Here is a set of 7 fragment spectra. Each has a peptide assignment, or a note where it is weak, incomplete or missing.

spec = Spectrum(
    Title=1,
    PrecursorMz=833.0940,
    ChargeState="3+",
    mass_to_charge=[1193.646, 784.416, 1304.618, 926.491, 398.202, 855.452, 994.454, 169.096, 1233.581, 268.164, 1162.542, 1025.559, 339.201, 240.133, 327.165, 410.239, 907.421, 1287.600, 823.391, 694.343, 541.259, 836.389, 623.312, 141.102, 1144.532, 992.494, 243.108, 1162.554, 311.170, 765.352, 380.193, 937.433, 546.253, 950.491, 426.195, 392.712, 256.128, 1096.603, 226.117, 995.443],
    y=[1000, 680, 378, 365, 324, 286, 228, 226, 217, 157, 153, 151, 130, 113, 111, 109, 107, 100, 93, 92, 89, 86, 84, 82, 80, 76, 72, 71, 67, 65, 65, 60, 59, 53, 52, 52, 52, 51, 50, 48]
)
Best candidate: PSAAAPQAENGPAAAPAVAAPAATEAPK (confident, 99%)
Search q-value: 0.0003
Fragment assignments: 1193.646 -> y13 | 784.416 -> y8 | 1304.618 -> b15 | 926.491 -> y10 | 398.202 -> b5 | 855.452 -> y9 | 994.454 -> b11 | 169.096 -> AP internal | 1233.581 -> b14 | 268.164 -> PAV internal | 1025.559 -> y11 | 339.201 -> APAV internal | 240.133 -> AAP internal | 327.165 -> b4 | 410.239 -> PAVAA internal | 1287.600 -> b15-NH3 | 823.391 -> b9 | 694.343 -> b8 | 541.259 -> PAATEA internal | 623.312 -> b7 | 141.102 -> AP-CO internal | 1144.532 -> b13-H2O | 1162.554 -> b13 | 311.170 -> AAAP internal | 380.193 -> b5-H2O | 937.433 -> b10 | 426.195 -> PQAE internal | 392.712 -> y8++ | 256.128 -> b3 | 1096.603 -> y12 | 226.117 -> PQ internal

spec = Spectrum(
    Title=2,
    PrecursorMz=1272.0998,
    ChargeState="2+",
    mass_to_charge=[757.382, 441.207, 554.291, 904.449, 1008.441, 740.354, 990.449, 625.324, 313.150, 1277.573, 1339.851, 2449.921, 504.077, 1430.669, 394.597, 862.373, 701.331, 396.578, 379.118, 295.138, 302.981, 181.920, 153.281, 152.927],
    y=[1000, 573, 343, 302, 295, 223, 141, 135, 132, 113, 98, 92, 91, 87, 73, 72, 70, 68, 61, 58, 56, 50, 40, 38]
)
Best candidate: EMAQYASNITSVLCQFPSQQIAN (tentative, 60%)
Fragment assignments: 757.382 -> y7 | 441.207 -> PSQQ internal | 554.291 -> PSQQI internal | 904.449 -> y8 | 1008.441 -> b9 | 740.354 -> y7-NH3 | 990.449 -> b9-H2O | 313.150 -> PSQ internal | 1277.573 -> b12-H2O | 295.138 -> PSQ-H2O internal

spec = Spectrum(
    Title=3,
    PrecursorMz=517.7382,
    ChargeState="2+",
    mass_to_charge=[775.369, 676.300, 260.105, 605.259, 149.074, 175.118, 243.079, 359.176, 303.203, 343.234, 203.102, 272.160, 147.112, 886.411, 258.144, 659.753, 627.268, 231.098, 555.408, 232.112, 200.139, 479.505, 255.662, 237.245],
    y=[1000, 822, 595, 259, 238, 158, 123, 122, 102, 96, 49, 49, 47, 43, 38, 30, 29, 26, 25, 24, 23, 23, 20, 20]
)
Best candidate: MQVASGNGDR (fairly confident, 85%)
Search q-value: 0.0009; Termini: one end was not made by the enzyme
Fragment assignments: 775.369 -> y8 | 676.300 -> y7 | 260.105 -> b2 | 605.259 -> y6 | 175.118 -> y1 | 243.079 -> b2-NH3 | 359.176 -> b3 | 258.144 -> VAS internal | 232.112 -> a2

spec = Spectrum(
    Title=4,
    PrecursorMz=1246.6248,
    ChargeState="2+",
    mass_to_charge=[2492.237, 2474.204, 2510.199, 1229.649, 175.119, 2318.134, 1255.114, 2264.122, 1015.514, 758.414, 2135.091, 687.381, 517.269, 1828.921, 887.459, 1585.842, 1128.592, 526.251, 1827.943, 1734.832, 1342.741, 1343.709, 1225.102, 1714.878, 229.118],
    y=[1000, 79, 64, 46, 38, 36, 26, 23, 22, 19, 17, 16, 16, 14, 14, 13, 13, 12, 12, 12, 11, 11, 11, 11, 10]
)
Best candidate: VEESVVNQGWITLQEAGINLDR with a sodium ion in place of a proton (+21.982 Da) (unlocalised) (fairly confident, 90%)
Fragment assignments: 2492.237 -> precursor | 1229.649 -> y11 | 175.119 -> y1 | 2318.134 -> b21 | 2264.122 -> y20 | 1015.514 -> y9 | 758.414 -> y7 | 687.381 -> y6 | 517.269 -> y4 | 887.459 -> y8 | 1585.842 -> y14 | 1128.592 -> y10 | 1827.943 -> y16 | 1734.832 -> b15 | 1342.741 -> y12 | 229.118 -> b2

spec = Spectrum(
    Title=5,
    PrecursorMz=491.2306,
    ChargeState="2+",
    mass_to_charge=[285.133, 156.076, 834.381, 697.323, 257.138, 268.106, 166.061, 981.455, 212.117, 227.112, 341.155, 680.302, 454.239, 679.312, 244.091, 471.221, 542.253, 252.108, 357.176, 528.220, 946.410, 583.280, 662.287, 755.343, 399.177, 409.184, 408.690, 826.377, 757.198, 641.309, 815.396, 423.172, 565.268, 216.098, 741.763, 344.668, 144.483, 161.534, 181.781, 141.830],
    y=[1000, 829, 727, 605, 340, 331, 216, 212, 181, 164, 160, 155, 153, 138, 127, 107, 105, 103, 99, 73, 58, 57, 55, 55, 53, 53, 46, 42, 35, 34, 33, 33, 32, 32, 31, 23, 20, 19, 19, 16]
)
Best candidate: FHNELNAH (confident, 99%)
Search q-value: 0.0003; Termini: one end was not made by the enzyme
Fragment assignments: 285.133 -> b2 | 156.076 -> y1 | 834.381 -> y7 | 697.323 -> y6 | 257.138 -> a2 | 981.455 -> precursor | 227.112 -> y2 | 341.155 -> y3 | 680.302 -> y6-NH3 | 454.239 -> y4 | 679.312 -> y6-H2O | 244.091 -> NE internal | 471.221 -> NELN internal | 252.108 -> HN internal | 357.176 -> NEL internal | 528.220 -> b4 | 583.280 -> y5 | 755.343 -> b6 | 399.177 -> b3 | 409.184 -> y7-NH3++ | 408.690 -> y7-H2O++ | 826.377 -> b7 | 565.268 -> y5-H2O | 216.098 -> NE-CO internal

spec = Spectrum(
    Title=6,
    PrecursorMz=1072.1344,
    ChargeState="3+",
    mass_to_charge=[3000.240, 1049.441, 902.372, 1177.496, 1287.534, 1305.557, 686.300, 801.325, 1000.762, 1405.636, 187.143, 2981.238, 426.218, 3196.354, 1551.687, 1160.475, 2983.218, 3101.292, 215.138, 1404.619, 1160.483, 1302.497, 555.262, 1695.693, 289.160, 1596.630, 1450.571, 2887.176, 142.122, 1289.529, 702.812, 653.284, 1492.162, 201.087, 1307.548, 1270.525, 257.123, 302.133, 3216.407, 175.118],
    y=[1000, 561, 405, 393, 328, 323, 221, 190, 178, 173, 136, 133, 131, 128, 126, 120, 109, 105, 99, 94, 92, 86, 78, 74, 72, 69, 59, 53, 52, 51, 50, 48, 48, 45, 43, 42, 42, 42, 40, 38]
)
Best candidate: LTP[Oxidation]GCEAEAETEAICFFVQQFTD[Dehydrated]MEHNR (tentative, 40%)
Fragment assignments: 3000.240 -> y26 | 686.300 -> y5 | 187.143 -> a2 | 426.218 -> y3 | 2983.218 -> y26-NH3 | 3101.292 -> y27 | 215.138 -> b2 | 555.262 -> y4 | 289.160 -> y2 | 2887.176 -> y25 | 1270.525 -> y10-NH3 | 302.133 -> AET internal | 175.118 -> y1

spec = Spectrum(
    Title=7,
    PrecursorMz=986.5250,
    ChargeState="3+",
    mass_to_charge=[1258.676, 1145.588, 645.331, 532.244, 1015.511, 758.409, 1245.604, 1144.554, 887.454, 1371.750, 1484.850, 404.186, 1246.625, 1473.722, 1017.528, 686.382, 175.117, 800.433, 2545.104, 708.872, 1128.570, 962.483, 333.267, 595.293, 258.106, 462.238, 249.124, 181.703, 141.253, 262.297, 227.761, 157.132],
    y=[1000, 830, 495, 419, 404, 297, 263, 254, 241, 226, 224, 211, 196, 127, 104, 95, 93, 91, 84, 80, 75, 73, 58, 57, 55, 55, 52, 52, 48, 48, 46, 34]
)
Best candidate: ALPELEHNLQLLIDLTEQEIIQNDR (confident, 99%)
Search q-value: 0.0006; Termini: one end was not made by the enzyme
Fragment assignments: 1258.676 -> b11 | 1145.588 -> b10 | 645.331 -> y5 | 532.244 -> y4 | 1015.511 -> y8 | 758.409 -> y6 | 1245.604 -> y10 | 1144.554 -> y9 | 887.454 -> y7 | 1371.750 -> b12 | 1484.850 -> b13 | 404.186 -> y3 | 1473.722 -> y12 | 1017.528 -> b9 | 686.382 -> b12++ | 175.117 -> y1 | 800.433 -> b14++ | 1128.570 -> b10-NH3 | 962.483 -> y16-NH3++ | 258.106 -> EQ internal | 157.132 -> a2

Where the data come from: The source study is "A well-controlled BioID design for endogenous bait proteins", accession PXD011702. Sample source (organism): Homo sapiens. HCT116 cells, doxorubicin 1 µM and biotin 50 µM for 24 h, RIPA lysis, streptavidin bead enrichment of biotinylated proteins, on-bead trypsin digestion, label-free LC-MS/MS on Q Exactive (HCD). The protease here was trypsin. MS instrument: Q Exactive. Note that fragments of known charge are reported as if singly charged.